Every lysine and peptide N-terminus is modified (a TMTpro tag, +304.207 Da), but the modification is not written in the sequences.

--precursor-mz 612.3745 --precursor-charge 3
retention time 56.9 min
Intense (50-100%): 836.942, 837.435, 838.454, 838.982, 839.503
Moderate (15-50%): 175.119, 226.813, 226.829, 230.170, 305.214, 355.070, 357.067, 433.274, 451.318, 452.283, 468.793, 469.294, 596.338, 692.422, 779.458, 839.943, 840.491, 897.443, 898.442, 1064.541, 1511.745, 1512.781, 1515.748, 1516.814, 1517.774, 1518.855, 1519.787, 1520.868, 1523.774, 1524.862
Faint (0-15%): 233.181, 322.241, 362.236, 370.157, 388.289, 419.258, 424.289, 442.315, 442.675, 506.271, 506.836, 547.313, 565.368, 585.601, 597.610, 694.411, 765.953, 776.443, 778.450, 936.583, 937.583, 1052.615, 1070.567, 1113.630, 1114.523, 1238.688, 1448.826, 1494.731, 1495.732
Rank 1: FIEEEKK
Probability: 90%
Modified residues: only the fixed ones; Molecular formula: C66[13C]21H142N12[15N]6O23; Precursor error: -0.3 ppm; Backbone bonds with an ion: 6 of 6; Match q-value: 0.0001; Measured neutral mass: 1834.102 Da
Annotated peaks: y1 (451.318) | y2++ (442.315) | y3++ (506.836) | y6++ (692.422) | b1 (452.283) | b2 (565.368) | b3 (694.411) | a1 (424.289) | tag ion (305.214)

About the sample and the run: The protease here was trypsin. MS instrument: Orbitrap Fusion Lumos.